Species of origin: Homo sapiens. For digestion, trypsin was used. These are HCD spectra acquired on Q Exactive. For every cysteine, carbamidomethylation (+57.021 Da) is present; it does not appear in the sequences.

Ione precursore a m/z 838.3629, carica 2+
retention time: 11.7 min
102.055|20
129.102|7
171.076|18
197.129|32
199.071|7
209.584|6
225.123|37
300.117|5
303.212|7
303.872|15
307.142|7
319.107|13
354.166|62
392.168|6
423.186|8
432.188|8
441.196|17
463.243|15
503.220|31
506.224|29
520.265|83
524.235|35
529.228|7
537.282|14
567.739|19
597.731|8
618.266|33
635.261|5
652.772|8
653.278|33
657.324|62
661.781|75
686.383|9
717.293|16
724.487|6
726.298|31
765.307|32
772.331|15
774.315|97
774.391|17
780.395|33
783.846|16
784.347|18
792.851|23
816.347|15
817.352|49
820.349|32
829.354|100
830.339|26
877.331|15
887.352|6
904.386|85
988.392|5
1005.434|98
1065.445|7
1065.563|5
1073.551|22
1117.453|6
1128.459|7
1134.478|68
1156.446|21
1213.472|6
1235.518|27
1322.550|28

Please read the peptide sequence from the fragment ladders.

Since the precursor at m/z 838.3629 has charge 2+, its neutral mass is 1674.711 Da.

Beginning at water plus a proton (19.018), read the y ions from the C-terminus:
y2 303.212: +284.194 = perhaps K + R (order unknown)
y3 463.243: +160.031 = C(+57.02)
y4 520.265: +57.022 = G
y5 657.324: +137.059 = H
y6 817.352: +160.028 = C(+57.02)
y7 904.386: +87.034 = S
y8 1005.434: +101.048 = T
y9 1134.478: +129.044 = E
y10 1235.518: +101.040 = T
y11 1322.550: +87.032 = S
From the final y ion to the whole peptide (MH+): 353.17 = an unresolved gap

b ladder (N-terminus first), start = proton (1.007):
b(n) 225.123: +224.116 = an unresolved gap
b(n) 354.166: +129.043 = E
b(n) 441.196: +87.030 = S
b(n) 772.331: +331.135 = an unresolved gap
b(n) 1156.446: +384.115 = an unresolved gap
b(n) 1213.472: +57.026 = G
From the end of the b ladder to the whole peptide (MH+, less water): 444.24 = an unresolved gap

Partial sequence: [gap 224.116]ESTETSCHGC[gap 284.194].

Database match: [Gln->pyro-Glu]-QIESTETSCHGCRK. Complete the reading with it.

- [Gln->pyro-Glu]-QI: calculated 224.116, observed 224.116
- RK: calculated 284.196, observed 284.194
The peptide's calculated mass is 1674.709 Da.

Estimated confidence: 99%
Assigned peaks:
- 102.055: E immonium
- 129.102: y1-H2O
- 197.129: a2
- 225.123: b2
- 303.212: y2
- 354.166: b3
- 423.186: b4-H2O
- 441.196: b4
- 463.243: y3
- 503.220: y8^2+
- 520.265: y4
- 524.235: b5-H2O
- 567.739: y9^2+
- 618.266: y10^2+
- 652.772: y11-H2O^2+
- 653.278: b6-H2O
- 657.324: y5
- 661.781: y11^2+
- 717.293: y12-H2O^2+
- 726.298: y12^2+
- 765.307: b13^2+
- 772.331: b7
- 817.352: y6
- 829.354: precursor-H2O^2+
- 887.352: y7-NH3
- 904.386: y7
- 988.392: y8-NH3
- 1005.434: y8
- 1117.453: y9-NH3
- 1128.459: a10
- 1134.478: y9
- 1156.446: b10
- 1213.472: b11
- 1235.518: y10
- 1322.550: y11